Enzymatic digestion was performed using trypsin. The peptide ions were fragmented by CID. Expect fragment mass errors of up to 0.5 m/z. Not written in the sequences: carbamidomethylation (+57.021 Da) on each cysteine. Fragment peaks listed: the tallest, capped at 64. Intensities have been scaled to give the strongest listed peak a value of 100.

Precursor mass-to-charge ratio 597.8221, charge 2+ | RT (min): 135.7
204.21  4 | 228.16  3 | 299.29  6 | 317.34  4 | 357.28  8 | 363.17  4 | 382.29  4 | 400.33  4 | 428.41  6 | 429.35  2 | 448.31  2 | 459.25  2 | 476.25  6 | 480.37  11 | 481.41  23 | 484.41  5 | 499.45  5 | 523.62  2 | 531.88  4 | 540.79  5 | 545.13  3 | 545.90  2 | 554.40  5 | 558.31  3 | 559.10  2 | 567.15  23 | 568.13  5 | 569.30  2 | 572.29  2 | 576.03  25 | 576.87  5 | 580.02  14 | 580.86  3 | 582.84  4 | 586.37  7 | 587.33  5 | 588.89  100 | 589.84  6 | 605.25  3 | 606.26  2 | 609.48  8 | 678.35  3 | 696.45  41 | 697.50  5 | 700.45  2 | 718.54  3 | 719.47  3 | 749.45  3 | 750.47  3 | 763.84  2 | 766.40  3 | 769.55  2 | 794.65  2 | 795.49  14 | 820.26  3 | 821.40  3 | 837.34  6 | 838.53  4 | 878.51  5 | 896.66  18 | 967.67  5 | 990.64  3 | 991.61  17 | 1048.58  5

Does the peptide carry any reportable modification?
Yes. To be listed: carbamylation on the N-terminus.

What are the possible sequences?
(+43.01)-ALATVSEYLGK [90%]

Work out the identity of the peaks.
204.21: y(2) +GK
317.34: y(3) +L
480.37: y(4) +Y
609.48: y(5) +E
696.45: y(6) +S
795.49: y(7) +V
896.66: y(8) +T
967.67: y(9) +A
228.16: b(2) +(+43.01)-AL
400.33: b(4) +AT
499.45: b(5) +V
586.37: b(6) +S
991.61: b(9) +EYL
1048.58: b(10) +G
678.35: y(6)-H2O
382.29: b(4)-H2O
481.41: b(5)-H2O
588.89: precursor-H2O^2

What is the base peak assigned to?
Assignment for m/z 588.89: precursor-H2O^2, i.e. the whole peptide after loss of water.

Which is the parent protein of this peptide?
1-pyrroline-5-carboxylate dehydrogenase 2 (putC, P94391), residues 25 to 35.

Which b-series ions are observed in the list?
b2, b4, b5, b6, b9 and b10.

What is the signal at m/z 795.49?
The peak at m/z 795.49 comes from y(7), that is, the last 7 residues (VSEYLGK), charge 1+.